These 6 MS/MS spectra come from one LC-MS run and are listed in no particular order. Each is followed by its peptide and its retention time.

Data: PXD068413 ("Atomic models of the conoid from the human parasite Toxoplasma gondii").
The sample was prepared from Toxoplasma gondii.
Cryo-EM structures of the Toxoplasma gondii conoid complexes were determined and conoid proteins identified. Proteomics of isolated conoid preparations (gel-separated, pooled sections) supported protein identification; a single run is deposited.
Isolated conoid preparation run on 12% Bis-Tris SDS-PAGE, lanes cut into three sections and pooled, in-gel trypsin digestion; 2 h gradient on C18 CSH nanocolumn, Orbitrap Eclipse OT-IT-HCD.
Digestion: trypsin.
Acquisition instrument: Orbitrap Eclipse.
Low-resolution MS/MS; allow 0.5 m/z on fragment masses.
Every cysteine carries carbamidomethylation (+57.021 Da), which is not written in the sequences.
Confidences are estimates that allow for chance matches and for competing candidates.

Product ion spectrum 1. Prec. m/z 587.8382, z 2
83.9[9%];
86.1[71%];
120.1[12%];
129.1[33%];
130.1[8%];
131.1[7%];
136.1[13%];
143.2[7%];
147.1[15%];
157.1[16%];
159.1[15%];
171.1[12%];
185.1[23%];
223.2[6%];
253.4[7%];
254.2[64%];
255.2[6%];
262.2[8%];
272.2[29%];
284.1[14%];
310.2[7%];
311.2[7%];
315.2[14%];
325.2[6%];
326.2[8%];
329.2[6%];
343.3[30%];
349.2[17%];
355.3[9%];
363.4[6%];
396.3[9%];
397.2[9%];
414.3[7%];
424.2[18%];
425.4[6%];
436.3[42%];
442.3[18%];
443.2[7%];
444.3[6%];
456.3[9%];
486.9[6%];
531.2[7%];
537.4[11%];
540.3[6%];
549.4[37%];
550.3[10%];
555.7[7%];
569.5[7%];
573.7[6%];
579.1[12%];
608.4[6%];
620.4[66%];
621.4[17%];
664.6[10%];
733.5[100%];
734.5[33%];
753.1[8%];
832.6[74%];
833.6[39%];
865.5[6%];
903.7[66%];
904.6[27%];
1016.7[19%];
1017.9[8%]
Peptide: GTLAVLALSSDK (almost certain, 99%)
Fragment ions:
83.9[9%] n/a;
86.1[71%] L/I immonium;
120.1[12%] n/a;
129.1[33%] y_1-H2O;
130.1[8%] n/a;
131.1[7%] n/a;
136.1[13%] n/a;
143.2[7%] n/a;
147.1[15%] y_1;
157.1[16%] n/a;
159.1[15%] b_2;
171.1[12%] n/a;
185.1[23%] n/a;
223.2[6%] n/a;
253.4[7%] n/a;
254.2[64%] b_3-H2O;
255.2[6%] n/a;
262.2[8%] y_2;
272.2[29%] b_3;
284.1[14%] n/a;
310.2[7%] n/a;
311.2[7%] n/a;
315.2[14%] a_4;
325.2[6%] b_4-H2O;
326.2[8%] n/a;
329.2[6%] n/a;
343.3[30%] b_4;
349.2[17%] y_3;
355.3[9%] n/a;
363.4[6%] n/a;
396.3[9%] n/a;
397.2[9%] n/a;
414.3[7%] a_5;
424.2[18%] b_5-H2O;
425.4[6%] n/a;
436.3[42%] y_4;
442.3[18%] b_5;
443.2[7%] b_5 isotope;
444.3[6%] n/a;
456.3[9%] n/a;
486.9[6%] n/a;
531.2[7%] y_5-H2O;
537.4[11%] b_6-H2O;
540.3[6%] n/a;
549.4[37%] y_5;
550.3[10%] y_5 isotope;
555.7[7%] n/a;
569.5[7%] n/a;
573.7[6%] n/a;
579.1[12%] precursor-H2O^2+;
608.4[6%] b_7-H2O;
620.4[66%] y_6;
621.4[17%] y_6 isotope;
664.6[10%] n/a;
733.5[100%] y_7;
734.5[33%] y_7 isotope;
753.1[8%] n/a;
832.6[74%] y_8;
833.6[39%] y_8 isotope;
865.5[6%] n/a;
903.7[66%] y_9;
904.6[27%] y_9 isotope;
1016.7[19%] y_10;
1017.9[8%] y_10 isotope
RT (min): 61.6

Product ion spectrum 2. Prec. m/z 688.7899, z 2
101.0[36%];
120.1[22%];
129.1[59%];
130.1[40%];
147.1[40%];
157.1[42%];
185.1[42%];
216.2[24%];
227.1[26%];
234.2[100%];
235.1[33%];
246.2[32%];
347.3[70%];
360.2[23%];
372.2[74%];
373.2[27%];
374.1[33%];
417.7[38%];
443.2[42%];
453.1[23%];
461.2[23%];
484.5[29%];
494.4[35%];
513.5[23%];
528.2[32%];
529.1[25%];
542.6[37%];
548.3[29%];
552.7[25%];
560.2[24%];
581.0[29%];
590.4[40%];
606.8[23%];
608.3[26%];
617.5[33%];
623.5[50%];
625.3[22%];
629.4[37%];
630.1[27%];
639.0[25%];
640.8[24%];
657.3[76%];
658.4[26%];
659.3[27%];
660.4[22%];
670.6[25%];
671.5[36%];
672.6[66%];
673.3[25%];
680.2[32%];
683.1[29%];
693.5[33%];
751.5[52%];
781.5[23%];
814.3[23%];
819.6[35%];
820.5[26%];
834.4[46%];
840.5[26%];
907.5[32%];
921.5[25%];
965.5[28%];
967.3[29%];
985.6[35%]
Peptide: EDM[+15.9949]SM[+15.9949]QEFLSK (almost certain, 99%)
Fragment ions:
101.0[36%] n/a;
120.1[22%] F immonium;
129.1[59%] y_1-H2O;
130.1[40%] n/a;
147.1[40%] y_1;
157.1[42%] n/a;
185.1[42%] n/a;
216.2[24%] y_2-H2O;
227.1[26%] b_2-H2O;
234.2[100%] y_2;
235.1[33%] n/a;
246.2[32%] n/a;
347.3[70%] y_3;
360.2[23%] n/a;
372.2[74%] n/a;
373.2[27%] n/a;
374.1[33%] b_3-H2O;
417.7[38%] n/a;
443.2[42%] n/a;
453.1[23%] n/a;
461.2[23%] b_4-H2O;
484.5[29%] y_8-H2O^2+;
494.4[35%] y_4;
513.5[23%] n/a;
528.2[32%] n/a;
529.1[25%] n/a;
542.6[37%] n/a;
548.3[29%] n/a;
552.7[25%] n/a;
560.2[24%] n/a;
581.0[29%] n/a;
590.4[40%] n/a;
606.8[23%] n/a;
608.3[26%] b_5-H2O;
617.5[33%] n/a;
623.5[50%] y_5;
625.3[22%] n/a;
629.4[37%] n/a;
630.1[27%] n/a;
639.0[25%] n/a;
640.8[24%] n/a;
657.3[76%] n/a;
658.4[26%] n/a;
659.3[27%] n/a;
660.4[22%] n/a;
670.6[25%] n/a;
671.5[36%] n/a;
672.6[66%] n/a;
673.3[25%] n/a;
680.2[32%] precursor-H2O^2+;
683.1[29%] n/a;
693.5[33%] n/a;
751.5[52%] y_6;
781.5[23%] n/a;
814.3[23%] n/a;
819.6[35%] n/a;
820.5[26%] n/a;
834.4[46%] n/a;
840.5[26%] n/a;
907.5[32%] n/a;
921.5[25%] n/a;
965.5[28%] n/a;
967.3[29%] n/a;
985.6[35%] y_8
RT (min): 28.5

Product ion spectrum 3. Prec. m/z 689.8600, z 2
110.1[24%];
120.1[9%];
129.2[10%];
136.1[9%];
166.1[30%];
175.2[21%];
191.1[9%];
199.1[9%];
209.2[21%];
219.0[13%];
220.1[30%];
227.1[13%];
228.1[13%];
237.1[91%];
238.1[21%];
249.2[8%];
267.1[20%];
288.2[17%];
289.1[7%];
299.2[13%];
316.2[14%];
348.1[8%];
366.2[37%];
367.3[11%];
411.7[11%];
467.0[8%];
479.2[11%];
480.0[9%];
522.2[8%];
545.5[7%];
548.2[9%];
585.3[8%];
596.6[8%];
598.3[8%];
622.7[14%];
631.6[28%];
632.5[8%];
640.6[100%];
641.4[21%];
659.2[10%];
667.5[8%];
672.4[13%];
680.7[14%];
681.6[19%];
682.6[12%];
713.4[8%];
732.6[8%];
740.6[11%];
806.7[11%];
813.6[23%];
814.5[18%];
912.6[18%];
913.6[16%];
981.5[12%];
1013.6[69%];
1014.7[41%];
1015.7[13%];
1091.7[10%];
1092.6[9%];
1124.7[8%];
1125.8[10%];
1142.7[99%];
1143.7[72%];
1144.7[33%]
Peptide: VHETVTNFLYR (almost certain, 99%)
Fragment ions:
110.1[24%] H immonium;
120.1[9%] F immonium;
129.2[10%] n/a;
136.1[9%] Y immonium;
166.1[30%] n/a;
175.2[21%] y_1;
191.1[9%] n/a;
199.1[9%] n/a;
209.2[21%] a_2;
219.0[13%] n/a;
220.1[30%] n/a;
227.1[13%] n/a;
228.1[13%] n/a;
237.1[91%] b_2;
238.1[21%] n/a;
249.2[8%] n/a;
267.1[20%] n/a;
288.2[17%] n/a;
289.1[7%] n/a;
299.2[13%] n/a;
316.2[14%] n/a;
348.1[8%] b_3-H2O;
366.2[37%] b_3;
367.3[11%] b_3 isotope;
411.7[11%] n/a;
467.0[8%] n/a;
479.2[11%] n/a;
480.0[9%] n/a;
522.2[8%] n/a;
545.5[7%] n/a;
548.2[9%] n/a;
585.3[8%] n/a;
596.6[8%] n/a;
598.3[8%] y_4;
622.7[14%] n/a;
631.6[28%] n/a;
632.5[8%] n/a;
640.6[100%] y_10^2+;
641.4[21%] n/a;
659.2[10%] n/a;
667.5[8%] b_6;
672.4[13%] n/a;
680.7[14%] n/a;
681.6[19%] n/a;
682.6[12%] n/a;
713.4[8%] n/a;
732.6[8%] n/a;
740.6[11%] n/a;
806.7[11%] n/a;
813.6[23%] y_6;
814.5[18%] n/a;
912.6[18%] y_7;
913.6[16%] n/a;
981.5[12%] n/a;
1013.6[69%] y_8;
1014.7[41%] y_8 isotope;
1015.7[13%] n/a;
1091.7[10%] n/a;
1092.6[9%] n/a;
1124.7[8%] y_9-H2O;
1125.8[10%] n/a;
1142.7[99%] y_9;
1143.7[72%] y_9 isotope;
1144.7[33%] n/a
RT (min): 47.4

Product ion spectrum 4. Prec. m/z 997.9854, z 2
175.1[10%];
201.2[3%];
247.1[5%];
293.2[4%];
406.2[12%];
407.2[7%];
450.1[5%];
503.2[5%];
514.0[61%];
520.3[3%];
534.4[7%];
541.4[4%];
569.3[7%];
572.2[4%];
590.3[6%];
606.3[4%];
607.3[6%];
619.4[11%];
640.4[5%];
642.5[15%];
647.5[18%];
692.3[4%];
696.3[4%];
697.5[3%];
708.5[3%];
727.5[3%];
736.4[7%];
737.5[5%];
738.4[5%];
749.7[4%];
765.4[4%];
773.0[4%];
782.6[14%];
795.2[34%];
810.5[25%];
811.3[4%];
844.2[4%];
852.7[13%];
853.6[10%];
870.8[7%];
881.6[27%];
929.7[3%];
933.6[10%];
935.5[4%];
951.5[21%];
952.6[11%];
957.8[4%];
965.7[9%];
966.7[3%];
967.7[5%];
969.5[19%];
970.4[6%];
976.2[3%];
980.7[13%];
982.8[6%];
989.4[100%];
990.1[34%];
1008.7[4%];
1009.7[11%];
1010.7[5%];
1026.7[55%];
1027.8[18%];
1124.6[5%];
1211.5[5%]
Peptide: QYDLSCSDPATDIVVRR (almost certain, 99%)
Fragment ions:
175.1[10%] y_1;
201.2[3%] n/a;
247.1[5%] n/a;
293.2[4%] n/a;
406.2[12%] n/a;
407.2[7%] n/a;
450.1[5%] n/a;
503.2[5%] b_4-NH3;
514.0[61%] y_9^2+;
520.3[3%] b_4;
534.4[7%] n/a;
541.4[4%] n/a;
569.3[7%] n/a;
572.2[4%] n/a;
590.3[6%] b_5-NH3;
606.3[4%] n/a;
607.3[6%] b_5;
619.4[11%] n/a;
640.4[5%] n/a;
642.5[15%] y_5;
647.5[18%] n/a;
692.3[4%] n/a;
696.3[4%] n/a;
697.5[3%] n/a;
708.5[3%] n/a;
727.5[3%] n/a;
736.4[7%] n/a;
737.5[5%] n/a;
738.4[5%] y_13^2+;
749.7[4%] n/a;
765.4[4%] n/a;
773.0[4%] n/a;
782.6[14%] n/a;
795.2[34%] y_14^2+;
810.5[25%] n/a;
811.3[4%] n/a;
844.2[4%] n/a;
852.7[13%] y_15^2+;
853.6[10%] n/a;
870.8[7%] n/a;
881.6[27%] n/a;
929.7[3%] y_8;
933.6[10%] n/a;
935.5[4%] n/a;
951.5[21%] b_8-H2O;
952.6[11%] b_8-H2O isotope;
957.8[4%] n/a;
965.7[9%] n/a;
966.7[3%] n/a;
967.7[5%] n/a;
969.5[19%] b_8;
970.4[6%] b_8 isotope;
976.2[3%] n/a;
980.7[13%] n/a;
982.8[6%] n/a;
989.4[100%] precursor-H2O^2+;
990.1[34%] n/a;
1008.7[4%] y_9-H2O;
1009.7[11%] y_9-NH3;
1010.7[5%] y_9-NH3 isotope;
1026.7[55%] y_9;
1027.8[18%] y_9 isotope;
1124.6[5%] y_10-NH3;
1211.5[5%] n/a
RT (min): 58.2

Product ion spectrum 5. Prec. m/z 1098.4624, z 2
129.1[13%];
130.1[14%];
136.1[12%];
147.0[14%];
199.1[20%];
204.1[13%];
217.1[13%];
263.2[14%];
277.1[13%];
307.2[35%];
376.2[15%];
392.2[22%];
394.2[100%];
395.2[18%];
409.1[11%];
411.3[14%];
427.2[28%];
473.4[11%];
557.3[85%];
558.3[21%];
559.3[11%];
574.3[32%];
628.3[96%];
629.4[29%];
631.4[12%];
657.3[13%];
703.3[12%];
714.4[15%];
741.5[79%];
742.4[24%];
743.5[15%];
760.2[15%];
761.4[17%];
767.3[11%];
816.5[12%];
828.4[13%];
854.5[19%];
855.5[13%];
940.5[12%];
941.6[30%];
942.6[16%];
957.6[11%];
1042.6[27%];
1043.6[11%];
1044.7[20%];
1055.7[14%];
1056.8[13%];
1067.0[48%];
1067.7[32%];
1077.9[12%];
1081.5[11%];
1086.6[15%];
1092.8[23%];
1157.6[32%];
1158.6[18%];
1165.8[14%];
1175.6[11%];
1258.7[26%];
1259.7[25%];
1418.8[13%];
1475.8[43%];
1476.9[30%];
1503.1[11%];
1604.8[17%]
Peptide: ESLDM[+15.9949]EGCTDTSILAYSCK (almost certain, 99%)
Fragment ions:
129.1[13%] y_1-H2O;
130.1[14%] y_1-NH3;
136.1[12%] Y immonium;
147.0[14%] y_1;
199.1[20%] b_2-H2O;
204.1[13%] n/a;
217.1[13%] b_2;
263.2[14%] n/a;
277.1[13%] n/a;
307.2[35%] y_2;
376.2[15%] y_3-H2O;
392.2[22%] n/a;
394.2[100%] y_3;
395.2[18%] y_3 isotope;
409.1[11%] n/a;
411.3[14%] n/a;
427.2[28%] b_4-H2O;
473.4[11%] n/a;
557.3[85%] y_4;
558.3[21%] y_4 isotope;
559.3[11%] n/a;
574.3[32%] b_5-H2O;
628.3[96%] y_5;
629.4[29%] y_5 isotope;
631.4[12%] n/a;
657.3[13%] n/a;
703.3[12%] b_6-H2O;
714.4[15%] n/a;
741.5[79%] y_6;
742.4[24%] y_6 isotope;
743.5[15%] n/a;
760.2[15%] b_7-H2O;
761.4[17%] n/a;
767.3[11%] n/a;
816.5[12%] n/a;
828.4[13%] n/a;
854.5[19%] y_7;
855.5[13%] y_7 isotope;
940.5[12%] n/a;
941.6[30%] y_8;
942.6[16%] y_8 isotope;
957.6[11%] n/a;
1042.6[27%] y_9;
1043.6[11%] y_9 isotope;
1044.7[20%] n/a;
1055.7[14%] n/a;
1056.8[13%] n/a;
1067.0[48%] n/a;
1067.7[32%] n/a;
1077.9[12%] n/a;
1081.5[11%] n/a;
1086.6[15%] n/a;
1092.8[23%] n/a;
1157.6[32%] y_10;
1158.6[18%] y_10 isotope;
1165.8[14%] n/a;
1175.6[11%] n/a;
1258.7[26%] y_11;
1259.7[25%] y_11 isotope;
1418.8[13%] y_12;
1475.8[43%] y_13;
1476.9[30%] y_13 isotope;
1503.1[11%] n/a;
1604.8[17%] y_14
RT (min): 64.0

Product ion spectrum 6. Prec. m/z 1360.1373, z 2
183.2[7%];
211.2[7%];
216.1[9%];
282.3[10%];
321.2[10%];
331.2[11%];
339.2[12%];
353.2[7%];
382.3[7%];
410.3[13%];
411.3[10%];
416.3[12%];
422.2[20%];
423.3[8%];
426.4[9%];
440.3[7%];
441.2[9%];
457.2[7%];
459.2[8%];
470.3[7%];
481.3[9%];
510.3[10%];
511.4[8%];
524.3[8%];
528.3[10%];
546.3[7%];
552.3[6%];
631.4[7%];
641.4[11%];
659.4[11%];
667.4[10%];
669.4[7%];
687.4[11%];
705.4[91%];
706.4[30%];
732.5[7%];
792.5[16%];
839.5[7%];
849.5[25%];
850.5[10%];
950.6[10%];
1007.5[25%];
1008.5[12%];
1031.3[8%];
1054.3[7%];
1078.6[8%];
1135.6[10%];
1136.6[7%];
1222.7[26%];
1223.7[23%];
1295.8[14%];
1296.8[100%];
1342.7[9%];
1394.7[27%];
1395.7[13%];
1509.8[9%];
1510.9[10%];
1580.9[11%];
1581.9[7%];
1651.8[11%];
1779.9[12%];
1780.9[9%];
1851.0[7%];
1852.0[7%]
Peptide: LSSGVSGAPLAGAAADGDSGAGTGSPGETSSK (almost certain, 99%)
Fragment ions:
183.2[7%] b_2-H2O;
211.2[7%] n/a;
216.1[9%] y_2-H2O;
282.3[10%] n/a;
321.2[10%] y_3;
331.2[11%] n/a;
339.2[12%] n/a;
353.2[7%] n/a;
382.3[7%] n/a;
410.3[13%] n/a;
411.3[10%] n/a;
416.3[12%] a_5;
422.2[20%] y_4;
423.3[8%] y_4 isotope;
426.4[9%] b_5-H2O;
440.3[7%] n/a;
441.2[9%] n/a;
457.2[7%] n/a;
459.2[8%] n/a;
470.3[7%] n/a;
481.3[9%] n/a;
510.3[10%] n/a;
511.4[8%] n/a;
524.3[8%] n/a;
528.3[10%] n/a;
546.3[7%] n/a;
552.3[6%] n/a;
631.4[7%] a_8;
641.4[11%] b_8-H2O;
659.4[11%] b_8;
667.4[10%] n/a;
669.4[7%] n/a;
687.4[11%] y_7-H2O;
705.4[91%] y_7;
706.4[30%] y_7 isotope;
732.5[7%] n/a;
792.5[16%] y_8;
839.5[7%] n/a;
849.5[25%] y_9;
850.5[10%] y_9 isotope;
950.6[10%] y_10;
1007.5[25%] y_11;
1008.5[12%] y_11 isotope;
1031.3[8%] y_24^2+;
1054.3[7%] n/a;
1078.6[8%] y_12;
1135.6[10%] y_13;
1136.6[7%] y_13 isotope;
1222.7[26%] y_14;
1223.7[23%] y_14 isotope;
1295.8[14%] n/a;
1296.8[100%] n/a;
1342.7[9%] n/a;
1394.7[27%] y_16;
1395.7[13%] y_16 isotope;
1509.8[9%] y_17;
1510.9[10%] y_17 isotope;
1580.9[11%] y_18;
1581.9[7%] y_18 isotope;
1651.8[11%] y_19;
1779.9[12%] y_21;
1780.9[9%] y_21 isotope;
1851.0[7%] y_22;
1852.0[7%] y_22 isotope
RT (min): 47.8